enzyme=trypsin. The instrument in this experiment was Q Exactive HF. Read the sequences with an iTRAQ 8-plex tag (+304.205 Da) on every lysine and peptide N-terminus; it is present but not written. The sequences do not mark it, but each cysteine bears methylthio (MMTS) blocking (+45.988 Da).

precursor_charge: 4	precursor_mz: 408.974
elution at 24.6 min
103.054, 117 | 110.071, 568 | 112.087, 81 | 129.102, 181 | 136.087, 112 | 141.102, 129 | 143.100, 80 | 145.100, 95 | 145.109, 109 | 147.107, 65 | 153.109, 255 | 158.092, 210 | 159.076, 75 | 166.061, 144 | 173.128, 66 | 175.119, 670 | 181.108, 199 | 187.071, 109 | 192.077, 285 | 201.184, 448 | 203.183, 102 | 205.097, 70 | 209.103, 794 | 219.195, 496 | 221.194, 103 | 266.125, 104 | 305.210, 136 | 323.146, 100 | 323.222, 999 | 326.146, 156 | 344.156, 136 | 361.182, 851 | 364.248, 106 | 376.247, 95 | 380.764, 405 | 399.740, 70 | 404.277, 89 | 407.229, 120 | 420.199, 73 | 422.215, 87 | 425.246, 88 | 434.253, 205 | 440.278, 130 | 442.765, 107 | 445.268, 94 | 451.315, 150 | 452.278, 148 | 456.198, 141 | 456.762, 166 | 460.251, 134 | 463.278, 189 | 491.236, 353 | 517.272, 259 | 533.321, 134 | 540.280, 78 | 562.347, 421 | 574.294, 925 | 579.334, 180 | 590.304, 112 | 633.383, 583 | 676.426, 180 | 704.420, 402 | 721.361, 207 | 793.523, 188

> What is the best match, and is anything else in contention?
AHGGVSVFGGVGER - 99%

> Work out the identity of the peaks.
175.12	y1
361.18	y3
460.25	y4
517.27	y5
574.29	y6
721.36	y7
376.25	b1
407.23	b6(2+)
456.76	b7(2+)
158.09	y1-NH3
344.16	y3-NH3
110.07	imm(H)
112.09	imm(R-NH3)
305.21	intact tag